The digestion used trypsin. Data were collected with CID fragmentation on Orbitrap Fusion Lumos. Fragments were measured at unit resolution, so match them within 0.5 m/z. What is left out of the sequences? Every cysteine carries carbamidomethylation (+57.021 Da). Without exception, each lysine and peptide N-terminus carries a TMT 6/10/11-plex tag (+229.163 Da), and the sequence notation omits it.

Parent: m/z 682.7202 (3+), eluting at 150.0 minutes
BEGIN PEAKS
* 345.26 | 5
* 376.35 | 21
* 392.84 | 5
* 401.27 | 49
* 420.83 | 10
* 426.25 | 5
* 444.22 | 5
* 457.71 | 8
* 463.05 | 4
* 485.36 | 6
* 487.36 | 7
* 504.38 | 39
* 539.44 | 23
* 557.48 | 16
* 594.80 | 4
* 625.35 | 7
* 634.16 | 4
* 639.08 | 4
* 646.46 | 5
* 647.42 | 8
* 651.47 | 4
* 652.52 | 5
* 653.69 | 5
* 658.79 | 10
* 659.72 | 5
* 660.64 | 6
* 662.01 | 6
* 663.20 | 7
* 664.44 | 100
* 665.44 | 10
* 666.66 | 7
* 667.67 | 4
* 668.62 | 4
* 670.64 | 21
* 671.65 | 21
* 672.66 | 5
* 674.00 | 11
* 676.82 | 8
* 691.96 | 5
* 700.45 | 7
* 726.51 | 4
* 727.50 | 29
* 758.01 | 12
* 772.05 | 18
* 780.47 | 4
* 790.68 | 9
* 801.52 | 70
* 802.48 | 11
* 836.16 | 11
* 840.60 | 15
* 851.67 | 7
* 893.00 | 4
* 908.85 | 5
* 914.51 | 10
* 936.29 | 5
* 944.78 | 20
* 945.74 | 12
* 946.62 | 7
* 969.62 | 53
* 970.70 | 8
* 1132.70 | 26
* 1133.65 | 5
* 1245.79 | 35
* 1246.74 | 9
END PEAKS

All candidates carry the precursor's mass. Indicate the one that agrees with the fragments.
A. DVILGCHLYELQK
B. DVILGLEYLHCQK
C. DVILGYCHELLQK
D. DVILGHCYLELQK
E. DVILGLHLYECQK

Answer: B (DVILGLEYLHCQK). In terms of matched b and y ions, the counts are 12 for A, 22 for B, 14 for C, 13 for D and 15 for E.

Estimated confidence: almost certain, 99%
Fragment annotation:
345.26: b1
376.35: y1
401.27: y4++
420.83: b6++
426.25: b2-H2O
444.22: b2
485.36: b7++
487.36: y2-NH3
504.38: y2
539.44: b3-H2O or y6++
557.48: b3
646.46: y3-H2O
647.42: y3-NH3
652.52: b4-H2O
660.64: y8++
664.44: y3
665.44: y3 iso1
670.64: b4
676.82: precursor-H2O+++
691.96: b10++
727.50: b5
772.05: b11++
801.52: y4
802.48: y4 iso1
836.16: b12++
840.60: b6
851.67: y12++
914.51: y5
969.62: b7
970.70: b7 iso1
1132.70: b8
1133.65: b8 iso1
1245.79: b9
1246.74: b9 iso1